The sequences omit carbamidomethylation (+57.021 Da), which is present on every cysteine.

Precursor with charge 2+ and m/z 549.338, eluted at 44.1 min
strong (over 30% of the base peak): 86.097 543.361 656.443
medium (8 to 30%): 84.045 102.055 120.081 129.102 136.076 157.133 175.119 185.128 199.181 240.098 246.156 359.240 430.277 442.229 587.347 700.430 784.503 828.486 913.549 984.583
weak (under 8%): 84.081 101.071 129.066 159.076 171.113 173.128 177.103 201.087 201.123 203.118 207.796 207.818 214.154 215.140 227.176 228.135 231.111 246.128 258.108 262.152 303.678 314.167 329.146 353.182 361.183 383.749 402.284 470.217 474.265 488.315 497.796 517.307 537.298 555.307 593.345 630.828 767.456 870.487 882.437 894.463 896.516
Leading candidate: LAEQLLALAR (0.99)
Modifications: none
Theoretical neutral mass: 1096.6604 Da
Share of listed intensity explained: 68%
Backbone bonds with an ion: 9 of 9
Precursor neutral mass: 1096.661 Da
Stretches of unproven order: none
Interpreted peaks: y(1)+ 175.119, y(2)+ 246.156, y(3)+ 359.240, y(4)+ 430.277, y(5)+ 543.361, y(6)+ 656.443, y(7)+ 784.503, y(8)+ 913.549, y(9)+ 984.583, b(2)+ 185.128, b(4)+ 442.229, y(8)-NH3+ 896.516, b(5)-H2O+ 537.298, a(2)+ 157.133, internal-LL-CO 199.181, internal-AE 201.087, internal-LL 227.176, internal-EQ-H2O 240.098, internal-EQ 258.108, internal-AEQ 329.146, imm E-H2O 84.045, imm L/I 86.097, imm Q 101.071, imm E 102.055

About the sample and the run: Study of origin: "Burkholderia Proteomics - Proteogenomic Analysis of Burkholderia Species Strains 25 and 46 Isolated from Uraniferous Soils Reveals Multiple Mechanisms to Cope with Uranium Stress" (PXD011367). The biological material was derived from Burkholderia sp. H5.7(2011). The sample: strain: SRS-46; genome: SAMN08567954; material: cells; treatment: uranyl nitrate; dose: 1000 µM uranium; time: 1 day; medium: 4 M medium with 0.04% yeast extract. Protease for the digest: trypsin. The experiment used Q Exactive as its mass spectrometer.